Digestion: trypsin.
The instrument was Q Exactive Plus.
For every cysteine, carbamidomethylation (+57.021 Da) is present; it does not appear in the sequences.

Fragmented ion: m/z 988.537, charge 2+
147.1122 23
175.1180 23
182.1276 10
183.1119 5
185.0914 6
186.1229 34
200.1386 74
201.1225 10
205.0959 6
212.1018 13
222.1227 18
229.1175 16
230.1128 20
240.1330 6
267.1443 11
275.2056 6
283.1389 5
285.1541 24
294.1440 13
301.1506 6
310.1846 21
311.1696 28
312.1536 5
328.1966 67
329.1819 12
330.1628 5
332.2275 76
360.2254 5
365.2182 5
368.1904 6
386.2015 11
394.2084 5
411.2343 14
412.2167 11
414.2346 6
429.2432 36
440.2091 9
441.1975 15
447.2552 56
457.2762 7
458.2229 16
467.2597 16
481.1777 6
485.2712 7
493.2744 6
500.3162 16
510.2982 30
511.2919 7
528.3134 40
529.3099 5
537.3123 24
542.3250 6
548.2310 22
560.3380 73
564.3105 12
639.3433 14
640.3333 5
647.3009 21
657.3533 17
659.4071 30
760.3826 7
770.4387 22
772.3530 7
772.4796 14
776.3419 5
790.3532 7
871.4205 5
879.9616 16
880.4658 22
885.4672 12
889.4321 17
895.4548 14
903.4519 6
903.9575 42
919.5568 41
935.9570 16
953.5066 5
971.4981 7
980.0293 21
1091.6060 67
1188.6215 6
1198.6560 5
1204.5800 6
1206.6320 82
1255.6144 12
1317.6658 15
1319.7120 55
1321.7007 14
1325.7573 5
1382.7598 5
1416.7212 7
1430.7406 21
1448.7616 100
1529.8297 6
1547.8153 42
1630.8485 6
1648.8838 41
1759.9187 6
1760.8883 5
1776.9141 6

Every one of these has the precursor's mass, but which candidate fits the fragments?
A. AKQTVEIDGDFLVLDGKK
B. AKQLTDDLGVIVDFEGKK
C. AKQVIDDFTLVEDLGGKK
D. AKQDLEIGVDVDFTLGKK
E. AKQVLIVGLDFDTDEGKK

Candidate A: AKQTVEIDGDFLVLDGKK. Matched b and y ions per candidate: 25 for A, 12 for B, 8 for C, 8 for D and 7 for E.

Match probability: 99%
Ions assigned: [(147.1122, "y1 +K"), (275.2056, "y2 +K"), (332.2275, "y3 +G"), (447.2552, "y4 +D"), (560.3380, "y5 +L"), (659.4071, "y6 +V"), (919.5568, "y8 +FL"), (1091.6060, "y10 +GD"), (1206.6320, "y11 +D"), (1319.7120, "y12 +I"), (1448.7616, "y13 +E"), (1547.8153, "y14 +V"), (1648.8838, "y15 +T"), (1776.9141, "y16 +Q"), (200.1386, "b2 +AK"), (328.1966, "b3 +Q"), (429.2432, "b4 +T"), (528.3134, "b5 +V"), (657.3533, "b6 +E"), (770.4387, "b7 +I"), (885.4672, "b8 +D"), (1204.5800, "b11 +GDF"), (1317.6658, "b12 +L"), (1416.7212, "b13 +V"), (1529.8297, "b14 +L"), (542.3250, "y5-H2O"), (1188.6215, "y11-H2O"), (1430.7406, "y13-H2O"), (1630.8485, "y15-H2O"), (1759.9187, "y16-NH3"), (879.9616, "y16-H2O++"), (880.4658, "y16-NH3++"), (182.1276, "b2-H2O"), (183.1119, "b2-NH3"), (310.1846, "b3-H2O"), (311.1696, "b3-NH3"), (411.2343, "b4-H2O"), (412.2167, "b4-NH3"), (510.2982, "b5-H2O"), (511.2919, "b5-NH3"), (639.3433, "b6-H2O"), (640.3333, "b6-NH3"), (500.3162, "a5"), (980.0293, "parent-NH3++"), (186.1229, "internal GK"), (201.1225, "internal TV"), (212.1018, "internal QT-H2O"), (229.1175, "internal VE"), (230.1128, "internal QT"), (301.1506, "internal DGK"), (312.1536, "internal TVE-H2O"), (329.1819, "internal QTV"), (330.1628, "internal TVE"), (360.2254, "internal FLV"), (414.2346, "internal LDGK"), (457.2762, "internal KQTV"), (458.2229, "internal QTVE")]